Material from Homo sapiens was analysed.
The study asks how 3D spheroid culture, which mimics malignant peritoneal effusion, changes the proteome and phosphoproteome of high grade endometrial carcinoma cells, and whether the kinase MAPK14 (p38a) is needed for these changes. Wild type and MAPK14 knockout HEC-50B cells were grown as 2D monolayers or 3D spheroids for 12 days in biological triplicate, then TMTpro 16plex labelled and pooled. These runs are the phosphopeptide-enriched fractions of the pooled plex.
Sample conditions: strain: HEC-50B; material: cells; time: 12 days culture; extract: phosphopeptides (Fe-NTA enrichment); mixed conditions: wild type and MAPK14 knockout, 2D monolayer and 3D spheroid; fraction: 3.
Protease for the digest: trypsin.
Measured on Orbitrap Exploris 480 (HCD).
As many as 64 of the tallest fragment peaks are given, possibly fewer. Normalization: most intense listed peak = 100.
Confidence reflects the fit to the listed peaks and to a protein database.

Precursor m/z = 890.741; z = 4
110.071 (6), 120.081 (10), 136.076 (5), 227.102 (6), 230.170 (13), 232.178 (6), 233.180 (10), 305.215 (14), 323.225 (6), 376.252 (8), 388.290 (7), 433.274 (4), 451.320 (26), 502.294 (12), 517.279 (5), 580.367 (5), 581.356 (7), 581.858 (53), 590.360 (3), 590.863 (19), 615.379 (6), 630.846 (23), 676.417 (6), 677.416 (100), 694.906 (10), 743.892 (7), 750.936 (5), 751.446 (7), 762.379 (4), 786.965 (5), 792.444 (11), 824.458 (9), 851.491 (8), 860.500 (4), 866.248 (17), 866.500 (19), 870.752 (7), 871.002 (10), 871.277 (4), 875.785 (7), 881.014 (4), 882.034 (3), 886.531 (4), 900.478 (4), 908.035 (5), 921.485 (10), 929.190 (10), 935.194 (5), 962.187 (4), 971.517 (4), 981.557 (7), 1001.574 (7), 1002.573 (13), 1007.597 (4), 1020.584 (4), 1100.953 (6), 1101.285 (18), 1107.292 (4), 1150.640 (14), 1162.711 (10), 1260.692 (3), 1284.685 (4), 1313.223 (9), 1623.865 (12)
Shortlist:
1. (+304.21)-AGS(+79.97)LK(+304.21)DPEIAELFFK(+304.21)EDPEK(+304.21): 0.99
Modifications: a TMTpro tag on the N-terminus, phosphorylation on S3, a TMTpro tag on K5, a TMTpro tag on K15 and a TMTpro tag on K20; Molecular formula: C135[13C]28H260N27[15N]8O49P; Monoisotopic mass: 3558.9369 Da; Explained intensity: 64%; Bonds covered: 12 of 19; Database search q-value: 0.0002; Residues the ladder does not order: S3-D6, P7-E8, I9-E11, F14-K15
Labelled peaks:
451.320,y1 +K(+304.21)
580.367,y2 +E
677.416,y3 +P
792.444,y4 +D
921.485,y5 +E
750.936,y7 2+ +FK(+304.21)
824.458,y8 2+ +F
881.014,y9 2+ +L
1150.640,y14 2+
376.252,b1 +(+304.21)-A
433.274,b2 +G
1260.692,b6
630.846,b6 2+
743.892,b8 2+ +PE
900.478,b11 2+ +IAE
502.294,b3-H3PO4
615.379,b4-H3PO4
1162.711,b6-H3PO4
581.858,b6-H3PO4 2+
694.906,b8-H3PO4 2+
751.446,b9-H3PO4 2+
786.965,b10-H3PO4 2+
851.491,b11-H3PO4 2+
908.035,b12-H3PO4 2+
981.557,b13-H3PO4 2+
866.248,parent-H3PO4 4+
227.102,PE internal
120.081,F immonium
305.215,intact tag
866.500,parent-H3PO4 4+ isotope